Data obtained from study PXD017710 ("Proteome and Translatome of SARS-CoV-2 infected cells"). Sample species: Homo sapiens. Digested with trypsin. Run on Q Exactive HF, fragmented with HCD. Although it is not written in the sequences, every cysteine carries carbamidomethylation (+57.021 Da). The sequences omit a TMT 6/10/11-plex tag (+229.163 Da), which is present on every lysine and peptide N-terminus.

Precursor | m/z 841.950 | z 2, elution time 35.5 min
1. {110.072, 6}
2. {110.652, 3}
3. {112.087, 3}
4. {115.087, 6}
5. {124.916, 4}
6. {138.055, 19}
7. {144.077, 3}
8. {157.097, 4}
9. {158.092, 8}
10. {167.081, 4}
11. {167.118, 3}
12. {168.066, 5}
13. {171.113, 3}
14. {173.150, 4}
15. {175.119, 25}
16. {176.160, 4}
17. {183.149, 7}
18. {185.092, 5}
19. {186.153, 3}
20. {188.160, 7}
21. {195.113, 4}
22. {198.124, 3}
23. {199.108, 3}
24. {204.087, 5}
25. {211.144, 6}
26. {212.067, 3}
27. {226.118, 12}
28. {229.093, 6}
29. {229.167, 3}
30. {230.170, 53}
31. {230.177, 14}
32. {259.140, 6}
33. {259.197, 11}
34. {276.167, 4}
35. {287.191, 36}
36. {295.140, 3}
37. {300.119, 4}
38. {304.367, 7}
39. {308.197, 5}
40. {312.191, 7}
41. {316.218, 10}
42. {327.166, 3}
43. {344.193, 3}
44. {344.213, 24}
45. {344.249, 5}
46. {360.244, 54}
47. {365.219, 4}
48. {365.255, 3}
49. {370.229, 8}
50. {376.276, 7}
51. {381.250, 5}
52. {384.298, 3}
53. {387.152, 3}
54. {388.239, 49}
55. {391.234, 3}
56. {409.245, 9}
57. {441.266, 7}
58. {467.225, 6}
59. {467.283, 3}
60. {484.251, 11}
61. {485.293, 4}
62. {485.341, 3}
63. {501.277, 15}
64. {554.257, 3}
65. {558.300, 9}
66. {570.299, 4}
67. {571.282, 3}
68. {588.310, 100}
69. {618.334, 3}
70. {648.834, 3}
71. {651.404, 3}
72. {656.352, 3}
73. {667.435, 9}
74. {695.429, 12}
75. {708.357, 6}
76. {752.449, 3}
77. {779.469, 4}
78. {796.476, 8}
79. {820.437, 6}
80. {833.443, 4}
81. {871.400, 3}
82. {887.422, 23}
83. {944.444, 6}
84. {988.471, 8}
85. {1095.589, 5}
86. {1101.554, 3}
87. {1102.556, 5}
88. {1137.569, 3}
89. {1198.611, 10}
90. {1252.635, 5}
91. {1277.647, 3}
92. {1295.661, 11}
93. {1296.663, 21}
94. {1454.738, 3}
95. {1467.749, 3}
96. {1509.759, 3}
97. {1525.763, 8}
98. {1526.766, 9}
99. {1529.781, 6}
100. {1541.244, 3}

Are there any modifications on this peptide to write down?
Modifications to report: none.

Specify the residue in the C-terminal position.
Arginine, written R.

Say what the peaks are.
{"immonium R-17": 112.09, "internal PS-28": 157.10, "y1-17": 158.09, "internal PS-18": 167.08, "internal PP-28": 167.12, "internal TP-28": 171.11, "y1": 175.12, "internal PL-28": 183.15, "internal PS": 185.09, "internal PP": 195.11, "internal PQ-28": 198.12, "internal TP": 199.11, "internal PL": 211.14, "internal PQ": 226.12, "whole tag": 230.17, "y2-17": 259.14, "a1": 259.20, "y2": 276.17, "b1": 287.19, "internal PSD": 300.12, "internal PPL": 308.20, "internal PLT": 312.19, "internal PQT": 327.17, "a2": 360.24, "b2-18": 370.23, "internal PSDS": 387.15, "b2": 388.24, "internal TPPL": 409.25, "b3-18": 467.28, "y4-17": 484.25, "b3": 485.29, "y4": 501.28, "y5-18": 570.30, "y5-17": 571.28, "y5": 588.31, "a5": 667.44, "b5": 695.43, "b6": 796.48, "parent-17^2": 833.44, "y8": 887.42, "y9": 988.47, "b9": 1095.59, "y10": 1101.55, "y11": 1198.61, "y12-18": 1277.65, "y12": 1295.66}

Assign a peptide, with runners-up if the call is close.
GTPPLTPSDSPQTR (firm, 99%)